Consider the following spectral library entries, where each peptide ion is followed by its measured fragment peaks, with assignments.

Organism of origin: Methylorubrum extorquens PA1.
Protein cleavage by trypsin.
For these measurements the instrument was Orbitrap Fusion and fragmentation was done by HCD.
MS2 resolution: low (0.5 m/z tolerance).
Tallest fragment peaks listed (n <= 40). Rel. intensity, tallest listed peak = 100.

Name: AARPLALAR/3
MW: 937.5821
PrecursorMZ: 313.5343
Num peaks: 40
110.26 25
115.28 23
120.13 61
129.15 61
130.17 33
136.11 56
143.14 70 b2
147.04 32
157.06 21 y1-H2O
158.05 28 y1-NH3
175.07 100 y1
183.15 26
185.09 28
187.15 69
206.12 60
211.17 58
228.13 21 y2-H2O
229.12 21
234.79 19
237.10 19
241.28 90
246.12 68 y2
251.05 41
262.51 21
274.19 29
282.60 38
299.10 24 b3
302.11 31
319.08 39
320.45 17
345.26 26
359.16 34 y3
410.28 25
411.28 62
430.32 38 y4
434.59 25 y8^2+
481.27 43
482.35 28
509.36 35 b5
552.44 21
ID confidence: firm

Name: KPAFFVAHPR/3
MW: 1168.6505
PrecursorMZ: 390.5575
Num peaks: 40
110.16 16 imm. H
120.18 56 imm. F
129.19 52
141.12 39
149.06 16 b3^2+
169.02 77
175.14 53 y1
191.10 14
205.08 16 y3^2+
209.08 16 b2-NH3
219.22 19
226.18 14 b2
240.76 11 y4^2+
255.05 22
267.13 15
272.05 80 y2
273.16 13
316.10 34
373.23 12
409.19 47 y3
414.37 100
427.50 14
435.26 14
444.32 16 b4
463.19 16 y4-NH3
480.28 87 y4
481.34 33 y4 13C
531.26 11
579.33 51 y5
580.36 22 y5 13C
591.41 16 b5
592.49 17
690.42 13 b6
726.49 39 y6
727.56 19 y6 13C
730.42 14
827.64 15
873.55 29 y7
874.49 18 y7 13C
944.62 16 y8
ID confidence: firm

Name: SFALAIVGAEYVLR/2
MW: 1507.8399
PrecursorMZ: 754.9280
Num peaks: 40
120.17 39 imm. F
159.00 24
175.11 26 y1
189.11 31
207.18 43 a2
212.17 28
235.06 50 b2
257.85 25
300.02 35
306.10 80 b3
316.15 45
332.27 29
363.13 27
419.16 25 b4
473.52 37
490.29 42 b5
540.73 27
559.34 26
572.54 31
575.25 33
589.12 49
590.22 30
592.05 27
661.77 34
737.41 31
746.91 28 p-NH3^2+
750.48 28 y6
751.52 32
807.67 91 y7
808.73 60 y7 13C
827.69 38
828.58 32
831.03 32
906.61 100 y8
907.65 68 y8 13C
1019.57 62 y9
1020.80 40
1035.59 25
1090.65 38 y10
1159.58 26
ID confidence: firm

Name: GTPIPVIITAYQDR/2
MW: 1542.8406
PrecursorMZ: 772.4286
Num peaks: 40
115.18 6
136.11 5 imm. Y
169.17 13
173.26 7
175.11 5 y1
183.15 57
197.13 18
211.10 23
238.10 39 b3-H2O
239.04 6
255.90 26
299.30 7
310.30 17
323.15 5
335.98 6
341.11 30
353.09 6
369.25 23 b4
386.09 5
479.21 6
581.32 10 y4
588.54 34 y10^2+
598.38 5
652.45 17 y5
657.89 5
720.65 5
727.59 6
753.51 36 y6
754.39 6 y6 13C
755.21 5
806.10 5
811.50 5
866.47 37 y7
867.50 9 y7 13C
979.56 31 y8
980.48 11 y8 13C
1078.61 6 y9
1158.66 5 y10-NH3
1175.65 100 y10
1176.69 35 y10 13C
ID confidence: firm